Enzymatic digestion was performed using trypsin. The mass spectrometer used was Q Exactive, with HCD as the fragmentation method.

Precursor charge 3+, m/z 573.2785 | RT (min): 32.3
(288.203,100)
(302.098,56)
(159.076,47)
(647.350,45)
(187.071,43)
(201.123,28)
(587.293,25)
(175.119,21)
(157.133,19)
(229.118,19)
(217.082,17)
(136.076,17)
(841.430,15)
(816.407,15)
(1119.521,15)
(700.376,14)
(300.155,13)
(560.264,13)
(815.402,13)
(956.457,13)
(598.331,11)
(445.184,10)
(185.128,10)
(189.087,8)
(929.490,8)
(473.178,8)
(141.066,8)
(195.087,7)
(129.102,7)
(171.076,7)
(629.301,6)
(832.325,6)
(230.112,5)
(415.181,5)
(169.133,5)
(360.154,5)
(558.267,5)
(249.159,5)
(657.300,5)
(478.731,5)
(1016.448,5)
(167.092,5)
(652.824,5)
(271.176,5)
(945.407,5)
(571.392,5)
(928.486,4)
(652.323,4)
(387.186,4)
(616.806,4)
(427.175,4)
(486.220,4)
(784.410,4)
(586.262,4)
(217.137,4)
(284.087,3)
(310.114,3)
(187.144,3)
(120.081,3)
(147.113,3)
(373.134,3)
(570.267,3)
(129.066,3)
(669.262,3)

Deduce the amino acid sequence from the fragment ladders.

The precursor at m/z 573.2785 with charge 3+ has a neutral mass of 1716.814 Da.

From a start of water plus a proton (19.018), the y ions read from the C-terminal end:
y1 175.119: +156.101 = R
y2 288.203: +113.084 = L/I
y ion 647.350: +359.147 = an unread stretch
y ion 784.410: +137.060 = H
y ion 841.430: +57.020 = G
y ion 956.457: +115.027 = D
y ion 1119.521: +163.064 = Y
Spacing between the final y ion and MH+: 598.30 = an unread stretch

Start at 1.007 (a proton) and follow the b series from the N-terminus:
b ion 187.071: +186.064 = maybe W, or A + D, or E + G; order not shown
b ion 302.098: +115.027 = D
b ion 415.181: +113.083 = L/I
b ion 486.220: +71.039 = A

Across the two ladders, b 486.220 to the complement of y 1119.521: 113.09 = L/I

That gives (186.064 Da)DLALYDGH(359.147 Da)LR; these steps do not settle the rest. Each L may be isoleucine.

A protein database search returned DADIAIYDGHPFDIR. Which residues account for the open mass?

186.064: DA, 186.064 by calculation
359.147: PFD, 359.148 by calculation
Calculated mass 1716.811 Da; observed 1716.814 Da.

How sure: 99%
Marked peaks: 288.203 y2, 302.098 b3, 159.076 a2, 647.350 y5, 187.071 b2, 201.123 internal DI-28, 175.119 y1, 157.133 internal IA-28, 229.118 internal DI, 136.076 Imm-Y, 841.430 y7, 1119.521 y9, 300.155 internal ADI, 560.264 y9^2, 956.457 y8, 185.128 internal IA, 473.178 internal YDGH, 195.087 internal GH, 415.181 b4, 360.154 internal PFD, 478.731 y8^2, 167.092 internal GH-28, 652.824 y11^2+i, 271.176 y2-17, 652.323 y11^2, 387.186 a4, 616.806 y10^2, 486.220 b5, 784.410 y6, 284.087 b3-18, 310.114 internal DGH, 120.081 Imm-F
Probably mixed in: TDIDLPWER, charge 2, m/z 572.79; its peaks: 217.082 b2, 587.293 y4, 700.376 y5, 815.402 y6, 928.486 y7